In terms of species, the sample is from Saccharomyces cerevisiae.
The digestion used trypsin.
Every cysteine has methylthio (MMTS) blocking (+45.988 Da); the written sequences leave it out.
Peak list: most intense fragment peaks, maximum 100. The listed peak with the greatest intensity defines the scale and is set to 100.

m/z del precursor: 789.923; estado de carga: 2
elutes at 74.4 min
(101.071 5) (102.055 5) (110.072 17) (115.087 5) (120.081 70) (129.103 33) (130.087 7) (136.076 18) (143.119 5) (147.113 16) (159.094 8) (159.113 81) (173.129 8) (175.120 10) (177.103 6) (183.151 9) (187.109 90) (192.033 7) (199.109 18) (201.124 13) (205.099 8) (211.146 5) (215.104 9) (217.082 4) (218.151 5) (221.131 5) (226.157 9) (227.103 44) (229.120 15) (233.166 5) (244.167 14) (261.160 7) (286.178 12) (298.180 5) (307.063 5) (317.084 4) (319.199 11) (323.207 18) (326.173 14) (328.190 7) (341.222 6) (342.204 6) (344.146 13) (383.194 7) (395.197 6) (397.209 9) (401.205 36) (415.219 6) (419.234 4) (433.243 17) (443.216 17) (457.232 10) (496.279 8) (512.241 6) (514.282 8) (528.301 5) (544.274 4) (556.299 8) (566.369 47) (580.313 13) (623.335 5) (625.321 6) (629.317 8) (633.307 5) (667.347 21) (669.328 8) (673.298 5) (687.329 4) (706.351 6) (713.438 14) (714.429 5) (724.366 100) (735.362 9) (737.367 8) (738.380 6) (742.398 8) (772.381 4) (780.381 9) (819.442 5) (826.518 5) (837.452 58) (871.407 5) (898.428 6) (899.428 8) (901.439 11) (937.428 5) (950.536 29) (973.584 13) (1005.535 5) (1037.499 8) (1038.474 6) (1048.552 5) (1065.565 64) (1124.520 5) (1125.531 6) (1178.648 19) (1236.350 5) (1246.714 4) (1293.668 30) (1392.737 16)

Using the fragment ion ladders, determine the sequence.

The precursor ion at m/z 789.923 carries charge 2+, so its neutral mass is 1577.831 Da.

With water plus a proton (19.018) as the starting point, the y ladder from the C-terminus reads:
y1 147.113: +128.095 = K
y2 218.151: +71.038 = A
y3 319.199: +101.048 = T
y4 433.243: +114.044 = N
y5 580.313: +147.070 = F
y6 667.347: +87.034 = S
y7 724.366: +57.019 = G
y8 837.452: +113.086 = L/I
y9 950.536: +113.084 = L/I
y10 1065.565: +115.029 = D
y11 1178.648: +113.083 = L/I
y12 1293.668: +115.020 = D
y13 1392.737: +99.069 = V
How far from the last y ion to MH+? 186.10 = a gap that could be S + V

For the b series, read from the N-terminus and start from a proton (1.007):
b2 187.109: +186.102 = a gap that could be S + V
b3 286.178: +99.069 = V
b4 401.205: +115.027 = D
b6 629.317: +228.112 = a gap that could be D + L/I, or E + V, or M + P
b7 742.398: +113.081 = L/I

Sequence with mass gaps: <186.102>VDLDLLGSFNTAK. Read L as L or I.

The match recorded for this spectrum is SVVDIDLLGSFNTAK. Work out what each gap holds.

186.102 = SV (calculated 186.100)
Peptide mass: 1577.830 Da (calculated).

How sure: almost certain
Peak annotations:
120.08,immonium F
129.10,y1-H2O+
130.09,y1-NH3+
147.11,y1+
159.11,a2+
187.11,b2+
201.12,y2-NH3+
215.10,int. VD
218.15,y2+
229.12,int. DI
286.18,b3+
319.20,y3+
328.19,int. VDI
342.20,int. IDL
344.15,int. DID
383.19,b4-H2O+
401.21,b4+
433.24,y4+
443.22,int. VDID
457.23,int. DIDL
496.28,b5-H2O+
580.31,y5+
629.32,b6+
667.35,y6+
706.35,y7-H2O+
724.37,y7+
742.40,b7+
819.44,y8-H2O+
837.45,y8+
950.54,y9+
1065.57,y10+
1178.65,y11+
1293.67,y12+
1392.74,y13+